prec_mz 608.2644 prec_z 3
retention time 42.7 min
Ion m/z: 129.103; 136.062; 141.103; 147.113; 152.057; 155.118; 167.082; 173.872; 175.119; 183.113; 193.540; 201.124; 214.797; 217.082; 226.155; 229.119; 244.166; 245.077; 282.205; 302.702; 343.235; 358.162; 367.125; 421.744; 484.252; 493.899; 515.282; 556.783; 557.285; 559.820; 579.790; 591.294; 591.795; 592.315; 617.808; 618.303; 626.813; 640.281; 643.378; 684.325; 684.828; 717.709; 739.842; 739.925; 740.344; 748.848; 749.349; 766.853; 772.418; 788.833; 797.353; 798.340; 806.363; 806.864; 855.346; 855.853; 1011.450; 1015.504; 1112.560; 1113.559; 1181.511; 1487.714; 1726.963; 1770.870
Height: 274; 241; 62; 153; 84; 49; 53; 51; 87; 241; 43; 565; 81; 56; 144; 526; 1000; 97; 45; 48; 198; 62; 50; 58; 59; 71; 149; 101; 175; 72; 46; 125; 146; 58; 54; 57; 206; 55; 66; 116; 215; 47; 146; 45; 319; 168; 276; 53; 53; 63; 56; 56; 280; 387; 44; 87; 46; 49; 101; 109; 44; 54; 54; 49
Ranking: {"LDEDAS[Phospho]PNEEKGDVPK": 0.99}
Modifications: phosphorylation on S6
Chemical formula: C72H116N19O34P
Error: +2.4 ppm
Intensity explained: 66%
Bond coverage: 12 of 15
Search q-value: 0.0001
Source protein: Kinesin light chain 2 (KLC2, Q9H0B6)
Taxon: Homo sapiens
Peak identities: 147.113 -> y1 | 244.166 -> y2 | 343.235 -> y3 | 515.282 -> y5 | 643.378 -> y6 | 772.418 -> y7 | 1015.504 -> y9 | 1112.560 -> y10 | 556.783 -> y10 2+ | 640.281 -> y11 2+ | 855.346 -> y15 2+ | 229.119 -> b2 | 358.162 -> b3 | 129.103 -> y1-H2O | 226.155 -> y2-H2O | 591.294 -> y11-H3PO4 2+ | 626.813 -> y12-H3PO4 2+ | 684.325 -> y13-H3PO4 2+ | 748.848 -> y14-H3PO4 2+ | 788.833 -> y14-H2O 2+ | 806.363 -> y15-H3PO4 2+ | 201.124 -> a2 | 217.082 -> internal DE-CO | 245.077 -> internal DE | 591.795 -> y11-H3PO4 2+ isotope | 749.349 -> y14-H3PO4 2+ isotope | 806.864 -> y15-H3PO4 2+ isotope | 855.853 -> y15 2+ isotope | 1113.559 -> y10 isotope

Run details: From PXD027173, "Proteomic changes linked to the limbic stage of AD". This one is from Homo sapiens. Sample details: material: brain tissue, hippocampal formation; clinical group: Alzheimer's disease (Braak stage III-IV); extract: Fe(III)-IMAC phosphopeptide enrichment. Proteolysis: trypsin. Acquisition: HCD on Q Exactive HF.